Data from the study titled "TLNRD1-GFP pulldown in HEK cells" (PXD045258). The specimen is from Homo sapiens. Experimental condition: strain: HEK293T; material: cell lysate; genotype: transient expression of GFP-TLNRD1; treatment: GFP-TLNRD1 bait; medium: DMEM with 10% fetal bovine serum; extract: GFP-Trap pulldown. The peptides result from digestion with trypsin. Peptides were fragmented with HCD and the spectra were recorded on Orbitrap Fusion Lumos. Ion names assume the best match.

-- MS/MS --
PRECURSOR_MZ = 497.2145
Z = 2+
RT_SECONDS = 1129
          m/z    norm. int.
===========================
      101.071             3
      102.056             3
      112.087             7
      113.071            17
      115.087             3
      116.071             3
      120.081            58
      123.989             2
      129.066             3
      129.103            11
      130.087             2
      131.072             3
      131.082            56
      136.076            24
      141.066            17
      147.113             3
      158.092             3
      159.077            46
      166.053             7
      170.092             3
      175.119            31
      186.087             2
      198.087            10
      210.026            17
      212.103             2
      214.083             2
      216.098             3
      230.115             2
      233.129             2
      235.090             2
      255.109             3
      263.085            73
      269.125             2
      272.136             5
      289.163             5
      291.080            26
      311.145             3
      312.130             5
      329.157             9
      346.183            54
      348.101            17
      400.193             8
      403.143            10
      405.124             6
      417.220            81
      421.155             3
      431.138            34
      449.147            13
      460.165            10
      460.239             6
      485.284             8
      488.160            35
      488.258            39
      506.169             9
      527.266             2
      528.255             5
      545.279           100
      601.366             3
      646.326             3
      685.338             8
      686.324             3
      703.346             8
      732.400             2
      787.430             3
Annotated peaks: 545.279 -> y6+ | 417.220 -> y4+ | 263.085 -> a2+ | 120.081 -> imm(F) | 131.082 -> int. GT-CO | 346.183 -> y3+ | 159.077 -> int. GT | 488.258 -> y5+ | 488.160 -> b5-H2O+ | 431.138 -> b4-H2O+ | 175.119 -> y1+ | 291.080 -> b2+ | 348.101 -> b3+ | 141.066 -> int. GT-H2O | 449.147 -> b4+ | 198.087 -> int. GTG-H2O | 506.169 -> b5+ | 329.157 -> y3-NH3+ | 703.346 -> y8+ | 685.338 -> y8-H2O+ | 400.193 -> y4-NH3+ | 112.087 -> imm(R-NH3) | 528.255 -> y6-NH3+ | 272.136 -> y2-NH3+ | 289.163 -> y2+ | 101.071 -> int. GA-CO | 646.326 -> y7+ | 216.098 -> int. GTG | 158.092 -> y1-NH3+ | 421.155 -> a4+ | 129.066 -> int. GA | 686.324 -> y8-NH3+ | 230.115 -> int. TGA | 212.103 -> int. TGA-H2O
Sequences that fit:
#1 C[+39.9949]FGTGAAGNR: moderate
Observed mass: 992.414 Da